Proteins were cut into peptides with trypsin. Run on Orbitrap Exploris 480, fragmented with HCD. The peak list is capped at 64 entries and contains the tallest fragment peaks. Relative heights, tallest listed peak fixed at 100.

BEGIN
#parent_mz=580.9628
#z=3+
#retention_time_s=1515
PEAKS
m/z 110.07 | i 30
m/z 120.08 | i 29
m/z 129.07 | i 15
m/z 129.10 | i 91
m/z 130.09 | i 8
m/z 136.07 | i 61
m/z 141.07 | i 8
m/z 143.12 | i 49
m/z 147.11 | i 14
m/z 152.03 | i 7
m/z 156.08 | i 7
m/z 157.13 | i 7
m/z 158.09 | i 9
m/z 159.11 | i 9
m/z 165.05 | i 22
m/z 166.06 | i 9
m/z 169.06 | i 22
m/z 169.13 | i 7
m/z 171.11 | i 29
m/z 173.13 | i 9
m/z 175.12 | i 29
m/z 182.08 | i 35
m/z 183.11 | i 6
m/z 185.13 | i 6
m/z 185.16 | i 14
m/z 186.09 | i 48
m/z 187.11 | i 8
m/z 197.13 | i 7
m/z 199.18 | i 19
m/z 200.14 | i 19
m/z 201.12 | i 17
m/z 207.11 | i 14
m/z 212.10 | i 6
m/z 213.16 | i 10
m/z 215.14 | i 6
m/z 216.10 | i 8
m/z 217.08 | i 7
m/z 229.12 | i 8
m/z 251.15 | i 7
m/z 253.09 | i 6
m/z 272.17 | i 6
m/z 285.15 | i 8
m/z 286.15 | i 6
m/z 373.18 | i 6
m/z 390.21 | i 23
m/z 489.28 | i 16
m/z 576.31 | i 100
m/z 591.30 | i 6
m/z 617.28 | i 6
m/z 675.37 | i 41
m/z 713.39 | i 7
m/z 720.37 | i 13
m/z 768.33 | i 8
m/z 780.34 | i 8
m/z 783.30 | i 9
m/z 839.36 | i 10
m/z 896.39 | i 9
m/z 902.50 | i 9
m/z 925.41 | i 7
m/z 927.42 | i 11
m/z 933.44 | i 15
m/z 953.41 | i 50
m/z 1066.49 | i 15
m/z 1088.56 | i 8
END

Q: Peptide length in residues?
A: Peptide length = 16 residues.

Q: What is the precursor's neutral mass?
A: 1739.867 Da, which is the difference m/z − 1.00728 multiplied by 3.

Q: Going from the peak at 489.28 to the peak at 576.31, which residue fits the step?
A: Subtraction gives 87.03, which matches the residue mass of serine (S) (87.03).

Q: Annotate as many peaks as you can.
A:
| m/z | ion |
|---|---|
| 175.12 | y1 |
| 390.21 | y3 |
| 489.28 | y4 |
| 576.31 | y5 |
| 675.37 | y6 |
| 902.50 | y8 |
| 1088.56 | y10 |
| 171.11 | b2 |
| 768.33 | b7 |
| 839.36 | b8 |
| 953.41 | b9 |
| 1066.49 | b10 |
| 158.09 | y1-NH3 |
| 286.15 | y2-NH3 |
| 373.18 | y3-NH3 |
| 143.12 | a2 |
| 925.41 | a9 |
| 110.07 | H immonium |

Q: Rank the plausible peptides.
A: AVVMDHDANIVSVSQR 0.99

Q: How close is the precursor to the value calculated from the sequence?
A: Since the calculated m/z is 580.9614, the error works out to +2.4 ppm.

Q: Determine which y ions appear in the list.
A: y1, y3, y4, y5, y6, y8 and y10.

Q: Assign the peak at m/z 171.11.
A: Identity of m/z 171.11: b2 - the first 2 residues (AV), charge 1+.